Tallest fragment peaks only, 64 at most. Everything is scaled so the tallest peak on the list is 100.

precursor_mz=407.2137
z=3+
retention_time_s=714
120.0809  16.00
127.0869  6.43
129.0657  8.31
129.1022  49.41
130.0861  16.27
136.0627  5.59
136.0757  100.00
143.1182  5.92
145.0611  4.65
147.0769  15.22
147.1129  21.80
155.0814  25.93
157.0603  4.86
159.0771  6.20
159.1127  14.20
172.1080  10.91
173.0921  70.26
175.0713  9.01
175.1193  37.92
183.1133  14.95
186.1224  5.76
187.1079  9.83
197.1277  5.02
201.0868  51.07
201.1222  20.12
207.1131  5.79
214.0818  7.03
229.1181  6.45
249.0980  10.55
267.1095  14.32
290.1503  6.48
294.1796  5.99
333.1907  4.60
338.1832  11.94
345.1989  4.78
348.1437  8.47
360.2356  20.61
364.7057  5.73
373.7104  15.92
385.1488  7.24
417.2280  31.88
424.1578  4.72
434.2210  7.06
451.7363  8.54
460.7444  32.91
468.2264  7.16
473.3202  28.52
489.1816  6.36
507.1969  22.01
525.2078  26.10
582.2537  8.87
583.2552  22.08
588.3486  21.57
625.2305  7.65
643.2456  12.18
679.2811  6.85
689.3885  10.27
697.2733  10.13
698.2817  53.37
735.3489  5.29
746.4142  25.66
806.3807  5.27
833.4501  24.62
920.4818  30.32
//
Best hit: AEVSSGTDIGKR (secure)
Formula: C49H86N16O20
Precursor mass error: -0.9 ppm
Matched intensity: 40%
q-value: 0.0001
Stretches of unproven order: A1-E2, G10-K11
Fragment annotation: 172.1080 y3-NH3++, 173.0921 a2, 175.1193 y1, 201.0868 b2, 345.1989 y6++, 360.2356 y3, 364.7057 y7-H2O++, 373.7104 y7++, 417.2280 y8++, 451.7363 y9-H2O++, 460.7444 y9++, 473.3202 y4, 588.3486 y5, 689.3885 y6, 746.4142 y7, 833.4501 y8, 920.4818 y9

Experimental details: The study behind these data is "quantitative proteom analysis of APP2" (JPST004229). This one is from Arabidopsis thaliana. enzyme=trypsin. The fragmentation method was HCD, and the measurements were made on Orbitrap Exploris 480.